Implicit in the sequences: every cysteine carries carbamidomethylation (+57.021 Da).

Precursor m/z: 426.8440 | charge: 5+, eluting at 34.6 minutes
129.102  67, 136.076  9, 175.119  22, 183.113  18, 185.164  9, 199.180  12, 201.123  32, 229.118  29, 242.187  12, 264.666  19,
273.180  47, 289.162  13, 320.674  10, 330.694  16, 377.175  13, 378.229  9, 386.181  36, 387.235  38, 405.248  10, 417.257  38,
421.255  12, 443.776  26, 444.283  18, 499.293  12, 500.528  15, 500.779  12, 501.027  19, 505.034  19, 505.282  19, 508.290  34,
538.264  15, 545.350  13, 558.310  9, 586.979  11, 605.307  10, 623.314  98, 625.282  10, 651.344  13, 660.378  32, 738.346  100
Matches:
1. LKIQVKEM(+15.99)EELLDKKNR [99%]
Chemical formula: C92H164N26O29S | Monoisotopic mass: 2129.1878 Da | Intensity explained: 32% | Bond coverage: 9 of 16 | Protein: Coiled-coil domain-containing protein 102B (CCDC102B, Q68D86) | Precursor neutral mass: 2129.184 Da
Peak assignments: 175.119: y1; 289.162: y2; 417.257: y3; 545.350: y4; 273.180: y4^2; 660.378: y5; 330.694: y5^2; 387.235: y6^2; 443.776: y7^2; 242.187: b2; 558.310: b9^2; 264.666: y4-17^2; 378.229: y6-18^2; 499.293: y8-18^2

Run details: The sample was prepared from Homo sapiens. Enzyme used for proteolysis: trypsin. Tandem mass spectra were obtained by HCD.